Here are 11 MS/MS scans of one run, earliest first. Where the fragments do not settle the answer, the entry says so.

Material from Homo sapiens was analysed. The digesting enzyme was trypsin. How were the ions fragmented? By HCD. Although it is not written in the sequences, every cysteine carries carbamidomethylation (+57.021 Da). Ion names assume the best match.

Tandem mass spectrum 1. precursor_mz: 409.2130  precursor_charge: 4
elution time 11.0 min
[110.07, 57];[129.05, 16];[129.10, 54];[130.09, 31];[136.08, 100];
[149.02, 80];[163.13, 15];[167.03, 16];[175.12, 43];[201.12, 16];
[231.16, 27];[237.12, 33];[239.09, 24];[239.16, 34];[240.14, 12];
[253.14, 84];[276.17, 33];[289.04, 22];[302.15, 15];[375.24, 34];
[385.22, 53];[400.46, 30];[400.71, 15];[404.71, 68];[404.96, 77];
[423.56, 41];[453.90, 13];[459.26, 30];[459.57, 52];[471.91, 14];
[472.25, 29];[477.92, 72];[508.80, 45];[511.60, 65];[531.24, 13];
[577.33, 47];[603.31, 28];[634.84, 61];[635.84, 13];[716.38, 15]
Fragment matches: 175.12 [y1], 459.26 [y7²⁺], 508.80 [y8²⁺], 577.33 [y9²⁺], 385.22 [y9³⁺], 634.84 [y10²⁺], 423.56 [y10³⁺], 716.38 [y11²⁺], 477.92 [y11³⁺], 511.60 [y12³⁺], 404.71 [precursor-H2O⁴⁺], 404.96 [precursor-NH3⁴⁺], 201.12 [internal-VT], 110.07 [Imm-H], 136.08 [Imm-Y]
Proposed peptide: TTYDHVTREKLDR [firm, 99%]
Formula: C69H112N22O24
Order not fixed by the main ion series: T7-D12

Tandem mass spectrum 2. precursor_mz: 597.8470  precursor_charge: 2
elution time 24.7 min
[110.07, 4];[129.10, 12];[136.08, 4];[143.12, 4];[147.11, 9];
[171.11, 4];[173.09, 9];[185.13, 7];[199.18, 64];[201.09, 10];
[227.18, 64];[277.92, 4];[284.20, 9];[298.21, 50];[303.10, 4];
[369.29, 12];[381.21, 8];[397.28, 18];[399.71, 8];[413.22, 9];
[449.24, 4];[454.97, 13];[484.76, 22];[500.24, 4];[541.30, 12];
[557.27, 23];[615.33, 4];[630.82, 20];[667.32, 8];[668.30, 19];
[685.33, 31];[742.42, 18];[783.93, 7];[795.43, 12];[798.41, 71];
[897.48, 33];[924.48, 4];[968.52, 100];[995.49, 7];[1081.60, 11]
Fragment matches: 147.11 [y1], 413.22 [y3], 500.24 [y4], 557.27 [y5], 685.33 [y6], 798.41 [y7], 399.71 [y7²⁺], 897.48 [y8], 449.24 [y8²⁺], 968.52 [y9], 484.76 [y9²⁺], 1081.60 [y10], 541.30 [y10²⁺], 227.18 [b2], 298.21 [b3], 397.28 [b4], 129.10 [y1-H2O], 667.32 [y6-H2O], 668.30 [y6-NH3], 199.18 [a2], 369.29 [a4], 143.12 [internal-AV-CO], 171.11 [internal-AV], 185.13 [internal-LA], 284.20 [internal-LAV], 110.07 [Imm-H]
Proposed peptide: ILAVIQGSHQ(deam)K [firm, 99%]
Formula: C53H91N15O16
Order not fixed by the main ion series: H9-Q10

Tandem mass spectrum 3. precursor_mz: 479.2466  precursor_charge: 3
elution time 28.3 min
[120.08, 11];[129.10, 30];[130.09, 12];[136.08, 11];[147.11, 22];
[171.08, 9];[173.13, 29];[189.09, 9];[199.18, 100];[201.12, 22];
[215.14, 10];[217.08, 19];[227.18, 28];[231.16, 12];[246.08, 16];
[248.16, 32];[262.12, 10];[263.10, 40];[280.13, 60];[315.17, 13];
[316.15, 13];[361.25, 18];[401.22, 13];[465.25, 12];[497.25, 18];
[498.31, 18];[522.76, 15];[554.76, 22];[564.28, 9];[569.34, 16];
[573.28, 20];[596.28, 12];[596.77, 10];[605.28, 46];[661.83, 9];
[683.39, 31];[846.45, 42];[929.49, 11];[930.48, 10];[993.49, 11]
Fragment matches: 147.11 [y1], 248.16 [y2], 361.25 [y3], 498.31 [y4], 569.34 [y5], 683.39 [y6], 846.45 [y7], 993.49 [y8], 497.25 [y8²⁺], 554.76 [y9²⁺], 605.28 [y10²⁺], 661.83 [y11²⁺], 227.18 [b2], 129.10 [y1-H2O], 130.09 [y1-NH3], 929.49 [y8-CH4SO], 465.25 [y8-CH4SO²⁺], 522.76 [y9-CH4SO²⁺], 573.28 [y10-CH4SO²⁺], 596.28 [y10-H2O²⁺], 596.77 [y10-NH3²⁺], 199.18 [a2], 189.09 [internal-TD-CO], 215.14 [internal-LT], 217.08 [internal-TD], 136.08 [Imm-Y]
Proposed peptide: LLTDM(ox)YNAHLTK [firm, 99%]
Formula: C63H102N16O20S
Order not fixed by the main ion series: none

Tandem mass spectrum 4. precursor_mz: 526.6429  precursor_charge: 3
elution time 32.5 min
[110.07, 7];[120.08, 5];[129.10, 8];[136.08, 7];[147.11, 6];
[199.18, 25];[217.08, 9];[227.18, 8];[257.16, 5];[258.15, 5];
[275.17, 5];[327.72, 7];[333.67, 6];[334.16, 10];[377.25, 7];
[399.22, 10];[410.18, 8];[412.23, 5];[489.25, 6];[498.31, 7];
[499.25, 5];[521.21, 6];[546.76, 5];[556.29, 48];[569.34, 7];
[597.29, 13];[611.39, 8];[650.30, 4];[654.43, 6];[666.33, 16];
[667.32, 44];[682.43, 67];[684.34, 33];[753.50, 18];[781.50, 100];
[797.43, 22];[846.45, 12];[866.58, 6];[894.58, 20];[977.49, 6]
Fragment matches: 147.11 [y1], 275.17 [y2], 412.23 [y3], 556.29 [y5], 684.34 [y6], 797.43 [y7], 399.22 [y7²⁺], 498.31 [b4], 611.39 [b5], 682.43 [b6], 781.50 [b7], 894.58 [b8], 129.10 [y1-H2O], 257.16 [y2-H2O], 258.15 [y2-NH3], 666.33 [y6-H2O], 667.32 [y6-NH3], 333.67 [y6-H2O²⁺], 334.16 [y6-NH3²⁺], 654.43 [a6], 753.50 [a7], 866.58 [a8], 199.18 [internal-IL-CO], 227.18 [internal-IL], 410.18 [internal-QGSH], 110.07 [Imm-H]
Proposed peptide: LDRILAVIQGSHQK [firm, 99%]
Formula: C69H120N22O20
Order not fixed by the main ion series: L1-I4, G10-S11

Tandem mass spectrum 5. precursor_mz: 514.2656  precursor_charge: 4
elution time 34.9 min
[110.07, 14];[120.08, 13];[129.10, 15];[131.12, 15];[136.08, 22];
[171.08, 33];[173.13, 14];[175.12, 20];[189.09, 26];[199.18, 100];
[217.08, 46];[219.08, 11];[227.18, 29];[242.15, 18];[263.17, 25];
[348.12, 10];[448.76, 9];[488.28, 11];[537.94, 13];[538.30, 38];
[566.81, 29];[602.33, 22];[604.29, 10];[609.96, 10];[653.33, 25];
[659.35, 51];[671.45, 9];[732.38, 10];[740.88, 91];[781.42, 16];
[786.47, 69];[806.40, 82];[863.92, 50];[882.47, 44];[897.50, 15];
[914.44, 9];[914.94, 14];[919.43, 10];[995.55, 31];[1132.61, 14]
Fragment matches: 175.12 [y1], 538.30 [y4], 653.33 [y5], 781.42 [y6], 882.47 [y7], 995.55 [y8], 1132.61 [y9], 566.81 [y9²⁺], 602.33 [y10²⁺], 659.35 [y11²⁺], 740.88 [y12²⁺], 806.40 [y13²⁺], 537.94 [y13³⁺], 863.92 [y14²⁺], 914.44 [y15²⁺], 609.96 [y15³⁺], 227.18 [b2], 199.18 [a2], 189.09 [internal-TD-CO], 217.08 [internal-TD], 348.12 [internal-TDM], 110.07 [Imm-H], 136.08 [Imm-Y], 914.94 [y15²⁺+i]
Proposed peptide: LLTDMYNAHLTKDYTVR [firm, 99%]
Formula: C91H144N24O28S
Order not fixed by the main ion series: Y14-V16

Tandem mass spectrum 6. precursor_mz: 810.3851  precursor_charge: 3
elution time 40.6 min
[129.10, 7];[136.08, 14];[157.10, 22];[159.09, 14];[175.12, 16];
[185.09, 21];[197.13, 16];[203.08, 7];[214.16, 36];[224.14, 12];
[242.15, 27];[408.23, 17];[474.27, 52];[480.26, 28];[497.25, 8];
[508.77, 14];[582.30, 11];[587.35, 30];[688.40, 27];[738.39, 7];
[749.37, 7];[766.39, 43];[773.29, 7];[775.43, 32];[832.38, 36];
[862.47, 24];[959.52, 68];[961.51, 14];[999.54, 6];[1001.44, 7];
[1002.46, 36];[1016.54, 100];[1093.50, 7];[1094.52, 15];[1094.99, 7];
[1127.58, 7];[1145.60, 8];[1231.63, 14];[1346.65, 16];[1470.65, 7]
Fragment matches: 175.12 [y1], 474.27 [y4], 587.35 [y5], 688.40 [y6], 775.43 [y7], 862.47 [y8], 959.52 [y9], 480.26 [y9²⁺], 1016.54 [y10], 508.77 [y10²⁺], 1231.63 [y12], 1346.65 [y13], 1127.58 [y11-NH3], 157.10 [internal-PS-CO], 185.09 [internal-PS], 159.09 [Imm-W]
Proposed peptide: (carb)-Q(deam)LPSPGWSWDSQGPSSTLGLER [good, 85%] or anything else [speculative, 15%]
Formula: C106H157N29O37
Order not fixed by the main ion series: Q1-W9, S11-Q12, G19-E21

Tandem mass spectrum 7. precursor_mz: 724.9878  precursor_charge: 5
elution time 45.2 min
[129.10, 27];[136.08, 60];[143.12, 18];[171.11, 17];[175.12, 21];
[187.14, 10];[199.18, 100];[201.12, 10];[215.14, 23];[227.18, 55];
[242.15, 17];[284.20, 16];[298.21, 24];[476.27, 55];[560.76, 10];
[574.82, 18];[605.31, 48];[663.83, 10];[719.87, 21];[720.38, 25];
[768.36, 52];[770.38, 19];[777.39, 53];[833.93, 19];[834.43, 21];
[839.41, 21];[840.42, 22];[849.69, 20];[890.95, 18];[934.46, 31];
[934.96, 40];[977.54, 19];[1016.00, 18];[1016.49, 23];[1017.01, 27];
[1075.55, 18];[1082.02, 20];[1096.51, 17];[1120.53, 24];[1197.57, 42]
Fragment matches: 175.12 [y1], 476.27 [y4], 605.31 [y5], 768.36 [y6], 839.41 [y7], 1096.51 [y9], 1197.57 [y10], 719.87 [y12²⁺], 777.39 [y13²⁺], 833.93 [y14²⁺], 890.95 [y15²⁺], 934.46 [y16²⁺], 1016.00 [y17²⁺], 227.18 [b2], 298.21 [b3], 977.54 [b18²⁺], 199.18 [a2], 143.12 [internal-AV-CO], 171.11 [internal-AV], 242.15 [internal-IQ], 284.20 [internal-LAV], 136.08 [Imm-Y], 834.43 [y14²⁺+i], 840.42 [y7+i], 934.96 [y16²⁺+i]
Proposed peptide: ILAVIQGSHQKALVMYSNLDLKTQEAYEMAVR picked at isotope +1 [good, 90%]
Formula: C160H263N43O48S2
Order not fixed by the main ion series: V4-M15, L21-K22, Q24-E25, M29-V31

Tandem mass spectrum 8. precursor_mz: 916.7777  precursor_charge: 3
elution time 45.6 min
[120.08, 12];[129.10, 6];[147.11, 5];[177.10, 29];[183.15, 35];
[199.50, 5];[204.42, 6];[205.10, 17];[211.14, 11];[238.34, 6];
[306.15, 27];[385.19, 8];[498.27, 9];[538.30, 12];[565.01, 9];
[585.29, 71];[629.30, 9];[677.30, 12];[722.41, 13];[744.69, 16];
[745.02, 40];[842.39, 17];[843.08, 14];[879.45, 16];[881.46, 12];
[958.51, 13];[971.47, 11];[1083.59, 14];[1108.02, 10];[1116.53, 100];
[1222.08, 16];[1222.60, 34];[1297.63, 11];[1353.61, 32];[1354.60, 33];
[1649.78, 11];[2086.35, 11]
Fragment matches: 147.11 [y1], 585.29 [y5], 842.39 [y8], 1353.61 [y12], 677.30 [y12²⁺], 1116.53 [y20²⁺], 205.10 [b2], 306.15 [b3], 129.10 [y1-H2O], 1108.02 [y20-NH3²⁺], 385.19 [b4-H2O], 498.27 [b5-H2O], 177.10 [a2], 183.15 [internal-PI-CO], 211.14 [internal-PI], 120.08 [Imm-F]
Proposed peptide: GFTPIPGTIEMLHPWNNEGAPPEDK picked at isotope +1 [good, 90%]
Formula: C124H183N31O38S
Order not fixed by the main ion series: G1-F2, P4-I5, P6-H13, P14-N17, E18-A20, P21-D24

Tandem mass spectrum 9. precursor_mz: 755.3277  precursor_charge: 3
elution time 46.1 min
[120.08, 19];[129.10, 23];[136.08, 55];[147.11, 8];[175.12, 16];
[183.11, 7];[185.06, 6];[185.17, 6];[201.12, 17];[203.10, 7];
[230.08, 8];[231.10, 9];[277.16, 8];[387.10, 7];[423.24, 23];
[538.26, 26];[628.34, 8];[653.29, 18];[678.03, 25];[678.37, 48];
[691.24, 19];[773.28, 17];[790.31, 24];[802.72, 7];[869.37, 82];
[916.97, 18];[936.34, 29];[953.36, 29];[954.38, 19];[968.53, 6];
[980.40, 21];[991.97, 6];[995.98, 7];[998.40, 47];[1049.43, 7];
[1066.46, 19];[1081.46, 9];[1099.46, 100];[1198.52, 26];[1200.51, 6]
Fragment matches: 175.12 [y1], 423.24 [y3], 538.26 [y4], 653.29 [y5], 869.37 [y7], 998.40 [y8], 1099.46 [y9], 1198.52 [y10], 230.08 [b2], 691.24 [b6], 790.31 [b7], 953.36 [b8], 1066.46 [b9], 980.40 [y8-H2O], 1081.46 [y9-H2O], 773.28 [b7-NH3], 936.34 [b8-NH3], 1049.43 [b9-NH3], 183.11 [internal-VT-H2O], 201.12 [internal-VT], 203.10 [internal-TE-CO], 231.10 [internal-TE], 277.16 [internal-YI], 120.08 [Imm-F], 136.08 [Imm-Y]
Proposed peptide: NN(deam)SDQMVYIVTEDTDDFTR [fair, 75%] or N(deam)NSDQMVYIVTEDTDDFTR [speculative, 20%]
Same sequence; the site is what is uncertain.

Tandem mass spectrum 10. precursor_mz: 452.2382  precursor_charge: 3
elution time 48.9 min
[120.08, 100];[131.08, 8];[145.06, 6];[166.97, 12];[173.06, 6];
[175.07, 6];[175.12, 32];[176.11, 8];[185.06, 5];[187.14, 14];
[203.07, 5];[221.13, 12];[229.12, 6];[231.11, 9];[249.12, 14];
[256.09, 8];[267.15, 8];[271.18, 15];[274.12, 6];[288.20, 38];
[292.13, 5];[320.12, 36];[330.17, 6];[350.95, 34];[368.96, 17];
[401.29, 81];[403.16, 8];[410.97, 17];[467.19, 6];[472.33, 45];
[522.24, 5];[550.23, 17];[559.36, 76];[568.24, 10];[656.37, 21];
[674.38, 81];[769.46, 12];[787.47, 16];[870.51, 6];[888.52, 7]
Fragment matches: 175.12 [y1], 288.20 [y2], 401.29 [y3], 472.33 [y4], 559.36 [y5], 674.38 [y6], 787.47 [y7], 888.52 [y8], 173.06 [b2], 320.12 [b3], 467.19 [b4], 568.24 [b5], 271.18 [y2-NH3], 656.37 [y6-H2O], 769.46 [y7-H2O], 870.51 [y8-H2O], 550.23 [b5-H2O], 145.06 [a2], 292.13 [a3], 175.07 [internal-DS-CO], 185.06 [internal-DS-H2O], 203.07 [internal-DS], 221.13 [internal-FT-CO], 229.12 [internal-LD], 231.11 [internal-FT-H2O], 249.12 [internal-FT], 330.17 [internal-TLD], 120.08 [Imm-F]
Proposed peptide: DGFFTLDSALLR [firm, 99%]
Formula: C62H95N15O19
Order not fixed by the main ion series: D1-G2

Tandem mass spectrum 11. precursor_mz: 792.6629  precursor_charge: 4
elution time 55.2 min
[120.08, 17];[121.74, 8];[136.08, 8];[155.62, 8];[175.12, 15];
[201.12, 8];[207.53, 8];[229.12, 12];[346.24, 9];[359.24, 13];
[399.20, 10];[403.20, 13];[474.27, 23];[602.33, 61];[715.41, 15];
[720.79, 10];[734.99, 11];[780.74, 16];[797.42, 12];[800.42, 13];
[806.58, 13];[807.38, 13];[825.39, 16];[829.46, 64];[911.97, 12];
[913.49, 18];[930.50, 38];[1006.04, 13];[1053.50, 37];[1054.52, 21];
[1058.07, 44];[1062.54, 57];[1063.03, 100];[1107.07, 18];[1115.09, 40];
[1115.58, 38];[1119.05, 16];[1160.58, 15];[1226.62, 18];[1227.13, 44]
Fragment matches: 175.12 [y1], 359.24 [y3], 474.27 [y4], 602.33 [y5], 715.41 [y6], 829.46 [y7], 930.50 [y8], 1115.09 [y19²⁺], 825.39 [b7], 1053.50 [b9], 797.42 [b14²⁺], 911.97 [b16²⁺], 1062.54 [b18²⁺], 1119.05 [b19²⁺], 1226.62 [b21²⁺], 913.49 [y8-NH3], 807.38 [b7-H2O], 1160.58 [b20-H2O²⁺], 201.12 [internal-LD-CO], 229.12 [internal-LD], 120.08 [Imm-F], 1063.03 [b18²⁺+i], 1227.13 [b21²⁺+i]
Proposed peptide: TRDGFFTLDSALLRTQWDLTNIQDAIR picked at isotope +1 [good, 90%]
Formula: C140H220N40O44
Order not fixed by the main ion series: T1-T7, S10-R14, T15-Q16, W17-D18, A25-I26